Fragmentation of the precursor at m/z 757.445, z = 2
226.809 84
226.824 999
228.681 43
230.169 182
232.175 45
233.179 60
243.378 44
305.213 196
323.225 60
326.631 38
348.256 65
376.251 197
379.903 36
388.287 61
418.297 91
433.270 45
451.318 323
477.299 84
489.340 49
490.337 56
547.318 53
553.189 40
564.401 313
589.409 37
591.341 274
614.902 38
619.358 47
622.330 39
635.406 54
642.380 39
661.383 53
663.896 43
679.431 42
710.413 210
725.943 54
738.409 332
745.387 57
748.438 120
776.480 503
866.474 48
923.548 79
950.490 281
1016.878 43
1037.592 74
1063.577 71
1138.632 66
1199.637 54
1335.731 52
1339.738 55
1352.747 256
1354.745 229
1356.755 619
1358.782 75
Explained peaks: 451.318 [y1 +K(tmtpro)], 564.401 [y2 +L], 679.431 [y3 +D], 776.480 [y4 +P], 923.548 [y5 +F], 1037.592 [y6 +N], 1138.632 [y7 +T], 376.251 [b1 +(tmtpro)-A], 477.299 [b2 +T], 591.341 [b3 +N], 738.409 [b4 +F], 950.490 [b6 +PD], 1063.577 [b7 +L], 348.256 [a1], 710.413 [a4], 748.438 [precursor-H2O(2+)], 305.213 [intact tag]
Possible identities:
#1 (tmtpro)-ATNFPDLK(tmtpro) [99%]
Calculated mass: 1512.8797 Da; Share of listed intensity explained: 45%; Neutral mass: 1512.875 Da; Residues whose order the peaks leave open: none

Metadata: The peptides result from digestion with trypsin. Instrument of acquisition: Orbitrap Fusion Lumos.